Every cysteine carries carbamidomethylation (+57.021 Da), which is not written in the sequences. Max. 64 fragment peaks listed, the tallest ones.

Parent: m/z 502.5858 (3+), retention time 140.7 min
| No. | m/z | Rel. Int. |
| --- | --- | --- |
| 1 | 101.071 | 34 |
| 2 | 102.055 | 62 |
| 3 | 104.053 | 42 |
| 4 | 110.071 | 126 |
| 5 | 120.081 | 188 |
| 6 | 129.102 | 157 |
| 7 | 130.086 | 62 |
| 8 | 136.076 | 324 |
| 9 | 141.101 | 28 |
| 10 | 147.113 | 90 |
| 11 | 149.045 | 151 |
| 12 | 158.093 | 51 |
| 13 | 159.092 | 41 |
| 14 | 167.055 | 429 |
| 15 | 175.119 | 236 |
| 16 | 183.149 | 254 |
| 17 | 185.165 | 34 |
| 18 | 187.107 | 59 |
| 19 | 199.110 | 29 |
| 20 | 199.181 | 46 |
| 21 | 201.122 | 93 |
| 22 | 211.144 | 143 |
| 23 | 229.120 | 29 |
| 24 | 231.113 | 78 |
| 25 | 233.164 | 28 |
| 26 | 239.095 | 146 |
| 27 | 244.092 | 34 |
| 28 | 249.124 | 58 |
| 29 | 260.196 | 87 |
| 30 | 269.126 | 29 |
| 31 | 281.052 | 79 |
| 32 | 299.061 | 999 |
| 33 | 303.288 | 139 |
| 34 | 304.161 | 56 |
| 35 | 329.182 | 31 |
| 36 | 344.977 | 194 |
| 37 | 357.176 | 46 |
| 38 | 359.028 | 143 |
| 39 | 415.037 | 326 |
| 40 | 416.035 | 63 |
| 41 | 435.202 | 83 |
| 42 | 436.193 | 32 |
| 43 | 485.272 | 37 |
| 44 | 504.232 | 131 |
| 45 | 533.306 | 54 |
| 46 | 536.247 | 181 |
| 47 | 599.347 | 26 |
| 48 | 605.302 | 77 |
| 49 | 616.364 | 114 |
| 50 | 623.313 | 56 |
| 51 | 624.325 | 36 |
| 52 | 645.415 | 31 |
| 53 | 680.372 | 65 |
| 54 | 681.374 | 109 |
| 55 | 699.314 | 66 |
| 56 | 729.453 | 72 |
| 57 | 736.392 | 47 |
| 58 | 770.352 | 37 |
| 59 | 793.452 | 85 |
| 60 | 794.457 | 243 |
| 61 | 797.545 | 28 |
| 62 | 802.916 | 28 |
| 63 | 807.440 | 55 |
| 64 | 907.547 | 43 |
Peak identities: 175.119 [y1 +R], 304.161 [y2 +E], 435.202 [y3 +M], 536.247 [y4 +T], 699.314 [y5 +Y], 770.352 [y6 +A], 229.120 [b2 +DI], 623.313 [b6], 736.392 [b7 +L], 807.440 [b8 +A], 158.093 [y1-NH3], 605.302 [b6-H2O], 201.122 [a2], 102.055 [Imm-E], 104.053 [Imm-M], 110.071 [Imm-H], 136.076 [Imm-Y]
Best candidate: DIVHSALAYTMER
Probability correct: 0.99
PTMs: none | Elemental formula: C65H104N18O21S | Monoisotopic mass: 1504.7344 Da | Mass error: +0.8 ppm | Source protein: Glutamate dehydrogenase 2, mitochondrial (GLUD2, P49448) | Species: Homo sapiens

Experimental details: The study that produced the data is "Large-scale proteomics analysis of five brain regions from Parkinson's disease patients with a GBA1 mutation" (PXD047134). Species: Homo sapiens. Recorded for this sample: material: brain tissue; clinical group: control. Digestion enzyme: trypsin. MS/MS on Q Exactive HF, fragmentation by HCD.